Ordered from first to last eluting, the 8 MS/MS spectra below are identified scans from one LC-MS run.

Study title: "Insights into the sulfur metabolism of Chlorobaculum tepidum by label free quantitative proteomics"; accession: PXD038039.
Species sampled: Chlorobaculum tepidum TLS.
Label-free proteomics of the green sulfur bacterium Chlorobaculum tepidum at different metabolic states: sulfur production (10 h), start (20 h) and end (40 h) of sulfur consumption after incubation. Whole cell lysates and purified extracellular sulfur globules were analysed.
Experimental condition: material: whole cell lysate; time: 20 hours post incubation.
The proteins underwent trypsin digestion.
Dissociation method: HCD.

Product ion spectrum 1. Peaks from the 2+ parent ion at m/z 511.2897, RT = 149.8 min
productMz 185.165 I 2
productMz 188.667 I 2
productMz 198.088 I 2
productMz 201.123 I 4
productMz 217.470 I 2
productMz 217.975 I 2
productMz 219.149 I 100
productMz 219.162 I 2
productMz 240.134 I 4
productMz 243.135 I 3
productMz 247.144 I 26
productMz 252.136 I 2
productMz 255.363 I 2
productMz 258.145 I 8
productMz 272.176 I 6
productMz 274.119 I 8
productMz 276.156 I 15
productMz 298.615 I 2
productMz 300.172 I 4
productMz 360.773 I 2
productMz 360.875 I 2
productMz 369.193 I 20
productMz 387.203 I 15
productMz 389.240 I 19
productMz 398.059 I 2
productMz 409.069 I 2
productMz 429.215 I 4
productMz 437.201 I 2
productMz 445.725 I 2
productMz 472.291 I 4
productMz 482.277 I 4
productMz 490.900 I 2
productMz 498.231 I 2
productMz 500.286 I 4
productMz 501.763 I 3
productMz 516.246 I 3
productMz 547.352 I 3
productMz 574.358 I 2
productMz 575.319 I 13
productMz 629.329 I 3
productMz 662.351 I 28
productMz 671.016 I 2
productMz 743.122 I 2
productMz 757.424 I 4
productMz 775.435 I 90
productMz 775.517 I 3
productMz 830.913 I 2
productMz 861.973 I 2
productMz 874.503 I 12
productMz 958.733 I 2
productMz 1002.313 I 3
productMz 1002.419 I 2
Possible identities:
1) FVLSWLEK	99%
Calculated monoisotopic mass: 1020.5644 Da | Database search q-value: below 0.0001 | From protein: Ribose-5-phosphate isomerase (rpiB, Q8KDK0) | Order not shown by the fragments: E7-K8
Fragment matches: 276.156 (y2), 389.240 (y3), 575.319 (y4), 662.351 (y5), 775.435 (y6), 874.503 (y7), 247.144 (b2), 258.145 (y2-H2O), 757.424 (y6-H2O), 219.149 (a2), 201.123 (int LS), 243.135 (int LE), 272.176 (int WL-CO), 274.119 (int SW), 300.172 (int WL), 369.193 (int LSW-H2O), 387.203 (int LSW), 429.215 (int WLE), 500.286 (int LSWL), 516.246 (int SWLE)

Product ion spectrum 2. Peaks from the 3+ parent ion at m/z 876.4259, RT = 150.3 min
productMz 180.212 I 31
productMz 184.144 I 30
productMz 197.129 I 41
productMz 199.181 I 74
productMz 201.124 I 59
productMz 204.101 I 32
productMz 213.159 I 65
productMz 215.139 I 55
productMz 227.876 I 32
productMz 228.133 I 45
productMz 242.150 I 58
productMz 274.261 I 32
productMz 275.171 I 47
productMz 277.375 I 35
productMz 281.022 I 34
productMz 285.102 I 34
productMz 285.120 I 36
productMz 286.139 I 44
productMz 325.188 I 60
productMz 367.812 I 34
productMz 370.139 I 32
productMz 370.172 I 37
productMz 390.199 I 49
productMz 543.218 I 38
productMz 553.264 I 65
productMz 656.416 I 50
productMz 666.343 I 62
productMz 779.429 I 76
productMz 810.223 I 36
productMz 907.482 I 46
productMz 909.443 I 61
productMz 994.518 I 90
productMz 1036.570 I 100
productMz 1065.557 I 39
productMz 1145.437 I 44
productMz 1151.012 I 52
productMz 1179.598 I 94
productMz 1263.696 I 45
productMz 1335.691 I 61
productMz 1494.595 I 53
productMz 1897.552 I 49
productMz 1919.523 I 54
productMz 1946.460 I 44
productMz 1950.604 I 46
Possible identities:
1) SGSSAAAPVGAWSYGVNASQLLYDGAK	90%
Calculated monoisotopic mass: 2626.2663 Da | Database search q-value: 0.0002 | From protein: FusA/NodT family protein (CT0376, Q8KFF1) | Order not shown by the fragments: S1-Y14, G15-V16, G25-K27
Fragment matches: 275.171 (y3), 390.199 (y4), 553.264 (y5), 666.343 (y6), 779.429 (y7), 907.482 (y8), 994.518 (y9), 1065.557 (y10), 1179.598 (y11), 1335.691 (y13), 201.124 (y2-NH3), 228.133 (int VGA), 325.188 (int APVG)

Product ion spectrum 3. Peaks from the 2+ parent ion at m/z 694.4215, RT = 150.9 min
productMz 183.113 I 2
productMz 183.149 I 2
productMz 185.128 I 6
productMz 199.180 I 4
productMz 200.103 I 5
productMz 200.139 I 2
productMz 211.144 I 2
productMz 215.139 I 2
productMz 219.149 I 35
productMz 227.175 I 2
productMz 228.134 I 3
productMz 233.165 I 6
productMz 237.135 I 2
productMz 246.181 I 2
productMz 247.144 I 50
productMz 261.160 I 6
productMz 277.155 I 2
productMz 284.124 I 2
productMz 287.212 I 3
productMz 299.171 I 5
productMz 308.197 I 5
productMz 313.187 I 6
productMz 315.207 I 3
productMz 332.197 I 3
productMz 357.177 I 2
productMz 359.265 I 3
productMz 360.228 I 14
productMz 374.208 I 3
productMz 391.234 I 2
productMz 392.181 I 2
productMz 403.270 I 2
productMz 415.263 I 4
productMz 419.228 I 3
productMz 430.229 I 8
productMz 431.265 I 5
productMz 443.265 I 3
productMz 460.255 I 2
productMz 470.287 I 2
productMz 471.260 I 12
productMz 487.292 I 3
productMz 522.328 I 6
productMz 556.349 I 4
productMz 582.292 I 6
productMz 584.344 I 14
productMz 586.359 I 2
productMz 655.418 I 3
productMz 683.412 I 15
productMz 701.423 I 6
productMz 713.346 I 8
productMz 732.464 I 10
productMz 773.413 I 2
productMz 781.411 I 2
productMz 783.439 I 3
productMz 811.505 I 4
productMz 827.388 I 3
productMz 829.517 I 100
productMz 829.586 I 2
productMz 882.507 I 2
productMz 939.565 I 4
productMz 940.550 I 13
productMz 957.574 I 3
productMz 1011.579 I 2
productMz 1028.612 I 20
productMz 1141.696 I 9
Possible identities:
1) VFIAQPPLYLVK	99%
Calculated monoisotopic mass: 1386.8275 Da | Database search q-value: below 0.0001 | From protein: DNA gyrase subunit B (gyrB, Q8KAA3) | Order not shown by the fragments: V1-F2, P7-L8, V11-K12
Fragment matches: 246.181 (y2), 359.265 (y3), 522.328 (y4), 732.464 (y6), 829.517 (y7), 415.263 (y7^2), 957.574 (y8), 1028.612 (y9), 1141.696 (y10), 247.144 (b2), 360.228 (b3), 431.265 (b4), 940.550 (y8-NH3), 219.149 (a2), 403.270 (a4), 183.149 (int PL-CO), 185.128 (int IA), 200.103 (int AQ), 211.144 (int PL), 233.165 (int FI-CO), 261.160 (int FI), 277.155 (int LY), 308.197 (int PPL), 313.187 (int IAQ), 332.197 (int FIA), 374.208 (int PLY), 460.255 (int FIAQ), 471.260 (int PPLY), 487.292 (int PLYL), 584.344 (int PPLYL), 586.359 (int PLYLV), 683.412 (int PPLYLV)
Probably mixed in: IIYYEVYVVINPGEPGEK/3 at m/z 694.70, with 227.175 (b2), 430.229 (y4), 713.346 (y7), 781.411 (b6), 827.388 (y8)

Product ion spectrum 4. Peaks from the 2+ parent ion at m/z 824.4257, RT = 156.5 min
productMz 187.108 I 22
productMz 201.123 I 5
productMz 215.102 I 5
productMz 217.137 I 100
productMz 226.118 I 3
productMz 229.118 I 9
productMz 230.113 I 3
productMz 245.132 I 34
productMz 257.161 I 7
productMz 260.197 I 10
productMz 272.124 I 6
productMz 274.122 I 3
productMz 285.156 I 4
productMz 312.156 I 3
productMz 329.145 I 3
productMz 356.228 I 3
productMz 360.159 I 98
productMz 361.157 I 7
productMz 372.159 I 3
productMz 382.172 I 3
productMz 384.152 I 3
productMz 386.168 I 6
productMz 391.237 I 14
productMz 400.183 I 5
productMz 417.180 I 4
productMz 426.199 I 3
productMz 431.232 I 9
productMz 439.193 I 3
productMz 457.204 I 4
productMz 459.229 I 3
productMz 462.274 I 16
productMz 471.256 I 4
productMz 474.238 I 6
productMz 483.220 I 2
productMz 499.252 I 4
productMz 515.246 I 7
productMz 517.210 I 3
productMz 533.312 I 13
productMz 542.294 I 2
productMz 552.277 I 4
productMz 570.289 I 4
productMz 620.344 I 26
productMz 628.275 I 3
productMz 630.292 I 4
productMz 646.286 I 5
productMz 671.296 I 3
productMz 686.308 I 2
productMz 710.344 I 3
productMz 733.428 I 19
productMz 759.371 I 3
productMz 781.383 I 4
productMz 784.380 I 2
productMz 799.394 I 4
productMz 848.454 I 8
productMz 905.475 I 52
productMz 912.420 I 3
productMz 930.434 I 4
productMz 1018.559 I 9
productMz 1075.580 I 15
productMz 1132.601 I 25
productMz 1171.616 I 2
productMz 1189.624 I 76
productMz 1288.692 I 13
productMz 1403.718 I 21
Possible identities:
1) MIDVGGGIGDISAAMLK	99%
Calculated monoisotopic mass: 1646.8372 Da | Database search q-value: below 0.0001 | From protein: Bacteriochlorophyllide d C-20 methyltransferase (bchU, Q8KGE0) | Order not shown by the fragments: M1-I2, L16-K17
Fragment matches: 260.197 (y2), 391.237 (y3), 462.274 (y4), 533.312 (y5), 620.344 (y6), 733.428 (y7), 848.454 (y8), 905.475 (y9), 1018.559 (y10), 1075.580 (y11), 1132.601 (y12), 1189.624 (y13), 1288.692 (y14), 1403.718 (y15), 245.132 (b2), 360.159 (b3), 459.229 (b4), 630.292 (b7), 1171.616 (y13-H2O), 217.137 (a2), 431.232 (a4), 187.108 (int DV-CO), 201.123 (int IS), 215.102 (int DV), 229.118 (int ID), 230.113 (int SAA), 272.124 (int DVG), 274.122 (int AAM), 285.156 (int GGGI), 329.145 (int DVGG)

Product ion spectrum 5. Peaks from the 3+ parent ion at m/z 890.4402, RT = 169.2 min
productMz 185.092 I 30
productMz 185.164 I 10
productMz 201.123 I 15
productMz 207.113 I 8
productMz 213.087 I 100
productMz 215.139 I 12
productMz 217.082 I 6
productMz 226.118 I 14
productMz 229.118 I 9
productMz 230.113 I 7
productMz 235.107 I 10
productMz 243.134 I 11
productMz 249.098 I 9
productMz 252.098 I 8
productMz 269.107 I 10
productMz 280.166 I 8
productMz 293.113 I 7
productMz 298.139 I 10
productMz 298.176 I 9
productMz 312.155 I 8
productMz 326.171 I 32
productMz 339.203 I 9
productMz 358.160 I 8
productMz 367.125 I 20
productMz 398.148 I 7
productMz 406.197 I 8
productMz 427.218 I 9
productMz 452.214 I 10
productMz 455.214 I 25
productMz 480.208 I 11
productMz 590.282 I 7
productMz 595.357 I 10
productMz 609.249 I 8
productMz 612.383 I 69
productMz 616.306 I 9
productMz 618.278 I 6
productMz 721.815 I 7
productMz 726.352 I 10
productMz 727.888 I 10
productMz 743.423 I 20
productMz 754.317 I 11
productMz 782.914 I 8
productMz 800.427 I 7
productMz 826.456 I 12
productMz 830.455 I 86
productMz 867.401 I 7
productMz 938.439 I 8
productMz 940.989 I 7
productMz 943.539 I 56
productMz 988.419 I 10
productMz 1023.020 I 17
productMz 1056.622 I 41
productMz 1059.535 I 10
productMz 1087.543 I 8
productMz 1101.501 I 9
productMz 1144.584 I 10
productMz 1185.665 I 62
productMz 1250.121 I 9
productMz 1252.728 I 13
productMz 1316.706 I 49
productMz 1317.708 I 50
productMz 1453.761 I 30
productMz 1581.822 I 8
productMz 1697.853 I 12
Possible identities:
1) GNPDLEYALDQHMELISMPQLVR	90%
Calculated monoisotopic mass: 2668.2989 Da | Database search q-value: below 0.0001 | From protein: UDP-N-acetylmuramate:L-alanyl-gamma-D-glutamyl-meso-diaminopimelate ligase (mpl, Q8KCE3) | Order not shown by the fragments: G1-Y7, A8-D10, P19-R23
Fragment matches: 612.383 (y5), 743.423 (y6), 830.455 (y7), 943.539 (y8), 1056.622 (y9), 1185.665 (y10), 1316.706 (y11), 1453.761 (y12), 1581.822 (y13), 940.989 (y16^2), 595.357 (y5-NH3), 252.098 (b3-NH3), 367.125 (b4-NH3), 480.208 (b5-NH3), 609.249 (b6-NH3), 185.092 (int PD-CO), 201.123 (int IS), 207.113 (int YA-CO), 213.087 (int PD), 215.139 (int LE-CO), 226.118 (int PQ), 229.118 (int DL), 235.107 (int YA), 243.134 (int LE), 269.107 (int HM), 293.113 (int EY), 326.171 (int PDL), 339.203 (int PQL), 358.160 (int DLE), 398.148 (int HME), 406.197 (int LEY), 455.214 (int PDLE), 618.278 (int PDLEY), 1317.708 (y11 iso1)

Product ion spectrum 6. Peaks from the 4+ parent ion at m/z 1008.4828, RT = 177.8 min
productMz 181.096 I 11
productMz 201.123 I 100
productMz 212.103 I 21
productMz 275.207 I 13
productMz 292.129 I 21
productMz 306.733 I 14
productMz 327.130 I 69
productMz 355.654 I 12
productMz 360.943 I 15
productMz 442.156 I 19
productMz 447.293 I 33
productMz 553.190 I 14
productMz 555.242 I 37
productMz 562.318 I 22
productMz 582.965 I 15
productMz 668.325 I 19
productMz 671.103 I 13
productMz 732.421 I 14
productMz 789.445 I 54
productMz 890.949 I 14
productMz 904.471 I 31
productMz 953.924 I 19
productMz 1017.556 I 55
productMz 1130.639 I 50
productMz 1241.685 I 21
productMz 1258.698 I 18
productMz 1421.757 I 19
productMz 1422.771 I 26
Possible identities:
1) SLEDPNDIDIIEFREEFGDDM[+15.9949]IYQLLDGGLDTAKK	90%
Calculated monoisotopic mass: 4029.9041 Da | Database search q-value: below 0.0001 | From protein: Transcription termination/antitermination protein NusA (nusA, Q8KFT2) | Order not shown by the fragments: S1-L2, E3-I22, G29-L30, T32-A33
Fragment matches: 275.207 (y2), 447.293 (y4), 562.318 (y5), 732.421 (y7), 789.445 (y8), 904.471 (y9), 1017.556 (y10), 1130.639 (y11), 1258.698 (y12), 1421.757 (y13), 201.123 (b2), 212.103 (int PN), 292.129 (int YQ), 327.130 (int DPN), 442.156 (int DPND), 555.242 (int PNDID), 668.325 (int PNDIDI), 1422.771 (y13 iso1)

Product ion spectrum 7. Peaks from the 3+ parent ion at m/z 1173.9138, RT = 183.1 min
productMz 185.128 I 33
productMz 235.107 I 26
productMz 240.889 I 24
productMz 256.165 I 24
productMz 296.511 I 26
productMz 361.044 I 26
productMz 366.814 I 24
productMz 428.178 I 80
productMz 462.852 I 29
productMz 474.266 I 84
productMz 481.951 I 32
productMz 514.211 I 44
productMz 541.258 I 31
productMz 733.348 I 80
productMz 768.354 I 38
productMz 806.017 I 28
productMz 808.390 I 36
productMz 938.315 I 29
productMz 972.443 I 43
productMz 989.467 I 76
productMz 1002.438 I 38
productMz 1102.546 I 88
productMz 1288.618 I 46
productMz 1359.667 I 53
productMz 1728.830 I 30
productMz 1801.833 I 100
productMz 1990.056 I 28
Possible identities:
1) AIAYSDFIPNTDLLLAPDTEAWLQQGSDLGER	90%
Calculated monoisotopic mass: 3518.7205 Da | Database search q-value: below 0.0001 | From protein: Glycosyltransferase (CT1415, Q8KCK0) | Order not shown by the fragments: A1-I2, Y4-F7, I8-A16, P17-E20, G26-D28, L29-R32
Fragment matches: 474.266 (y4), 733.348 (y7), 989.467 (y9), 1102.546 (y10), 1288.618 (y11), 1359.667 (y12), 1801.833 (y16), 185.128 (b2), 256.165 (b3), 768.354 (b7), 972.443 (y9-NH3), 235.107 (int AY), 428.178 (int PNTD), 514.211 (int PDTEA), 541.258 (int PNTDL)

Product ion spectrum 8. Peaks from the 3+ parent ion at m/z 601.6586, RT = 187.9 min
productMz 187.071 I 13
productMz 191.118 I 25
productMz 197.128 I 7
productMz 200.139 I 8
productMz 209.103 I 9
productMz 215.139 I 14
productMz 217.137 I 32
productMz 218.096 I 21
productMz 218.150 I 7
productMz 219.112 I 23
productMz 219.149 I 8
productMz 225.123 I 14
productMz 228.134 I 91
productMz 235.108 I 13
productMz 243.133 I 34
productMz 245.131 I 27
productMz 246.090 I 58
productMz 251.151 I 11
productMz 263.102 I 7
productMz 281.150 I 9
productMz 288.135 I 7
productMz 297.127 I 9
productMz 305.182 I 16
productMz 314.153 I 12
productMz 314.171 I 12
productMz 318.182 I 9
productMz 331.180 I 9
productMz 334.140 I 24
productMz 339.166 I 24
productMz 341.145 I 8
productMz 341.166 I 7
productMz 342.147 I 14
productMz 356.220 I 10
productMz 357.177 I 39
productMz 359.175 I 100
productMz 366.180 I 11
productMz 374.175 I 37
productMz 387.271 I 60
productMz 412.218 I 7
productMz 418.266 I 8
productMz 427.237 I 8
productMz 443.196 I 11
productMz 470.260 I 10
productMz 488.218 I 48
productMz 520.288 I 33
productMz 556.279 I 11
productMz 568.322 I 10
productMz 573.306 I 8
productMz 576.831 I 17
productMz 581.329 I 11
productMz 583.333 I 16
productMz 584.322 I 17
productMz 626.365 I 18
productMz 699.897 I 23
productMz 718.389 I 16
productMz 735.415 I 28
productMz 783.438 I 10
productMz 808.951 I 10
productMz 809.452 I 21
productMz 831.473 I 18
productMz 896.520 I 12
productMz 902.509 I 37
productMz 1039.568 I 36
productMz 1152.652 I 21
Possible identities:
1) ADFAFVLHALHYLSAK	99%
Calculated monoisotopic mass: 1801.9515 Da | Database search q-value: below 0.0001 | From protein: site-specific DNA-methyltransferase (adenine-specific) (hsdM-2, Q8KBA8) | Order not shown by the fragments: A1-D2, A15-K16
Fragment matches: 218.150 (y2), 305.182 (y3), 418.266 (y4), 581.329 (y5), 718.389 (y6), 831.473 (y7), 902.509 (y8), 1039.568 (y9), 520.288 (y9^2), 1152.652 (y10), 576.831 (y10^2), 626.365 (y11^2), 699.897 (y12^2), 735.415 (y13^2), 808.951 (y14^2), 187.071 (b2), 334.140 (b3), 200.139 (y2-H2O), 568.322 (y10-NH3^2), 318.182 (int AFV), 366.180 (int FAF)